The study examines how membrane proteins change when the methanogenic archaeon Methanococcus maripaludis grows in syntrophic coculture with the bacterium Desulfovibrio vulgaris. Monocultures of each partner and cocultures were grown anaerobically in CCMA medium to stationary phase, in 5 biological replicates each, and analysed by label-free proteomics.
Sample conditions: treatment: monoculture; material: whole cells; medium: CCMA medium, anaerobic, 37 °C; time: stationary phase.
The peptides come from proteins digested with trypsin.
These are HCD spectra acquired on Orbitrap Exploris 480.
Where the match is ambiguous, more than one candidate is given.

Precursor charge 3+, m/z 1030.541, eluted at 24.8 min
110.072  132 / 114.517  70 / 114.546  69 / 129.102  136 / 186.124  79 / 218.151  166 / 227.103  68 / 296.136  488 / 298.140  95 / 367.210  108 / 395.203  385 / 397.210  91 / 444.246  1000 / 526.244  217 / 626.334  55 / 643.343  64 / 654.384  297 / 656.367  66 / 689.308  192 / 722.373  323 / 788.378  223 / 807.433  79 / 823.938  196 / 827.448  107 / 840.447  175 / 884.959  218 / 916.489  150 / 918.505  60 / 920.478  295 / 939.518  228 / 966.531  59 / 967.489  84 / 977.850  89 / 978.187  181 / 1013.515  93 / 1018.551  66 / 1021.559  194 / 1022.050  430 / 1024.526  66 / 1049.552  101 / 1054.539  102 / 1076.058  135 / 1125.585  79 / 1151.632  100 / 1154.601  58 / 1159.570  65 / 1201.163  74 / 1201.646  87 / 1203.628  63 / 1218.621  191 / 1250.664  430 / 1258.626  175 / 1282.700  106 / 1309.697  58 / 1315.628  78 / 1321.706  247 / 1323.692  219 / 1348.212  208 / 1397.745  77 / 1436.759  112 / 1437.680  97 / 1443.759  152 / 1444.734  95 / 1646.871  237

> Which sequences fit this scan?
TGHVMYVKDQVGKPLDAPVDVGEPIPEAK, 99%

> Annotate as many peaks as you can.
{"y2": 218.151, "y4": 444.246, "y6": 654.384, "y8": 840.447, "y9": 939.518, "y10": 1054.539, "y12": 1250.664, "y13": 1321.706, "y16": 1646.871, "y16(2+)": 823.938, "y22(2+)": 1151.632, "y23(2+)": 1201.163, "y24(2+)": 1282.700, "y25(2+)": 1348.212, "y26(2+)": 1397.745, "y27(3+)": 977.850, "b3": 296.136, "b4": 395.203, "b5": 526.244, "b6": 689.308, "b7": 788.378, "b8": 916.489, "b10": 1159.570, "b11": 1258.626, "b13": 1443.759, "b13(2+)": 722.373, "b15(2+)": 827.448, "b16(2+)": 884.959, "b17(2+)": 920.478, "b19(2+)": 1018.551, "b20(2+)": 1076.058, "b21(2+)": 1125.585, "b23(2+)": 1218.621, "b25(2+)": 1323.692, "b27(2+)": 1436.759, "y1-H2O": 129.102, "y20-NH3(2+)": 1021.559, "a4": 367.210, "precursor-H2O(3+)": 1024.526, "internal-GK": 186.124, "internal-EP": 227.103, "internal-PEA": 298.140, "internal-PLDA": 397.210, "immonium H": 110.072, "y27(3+)+i": 978.187}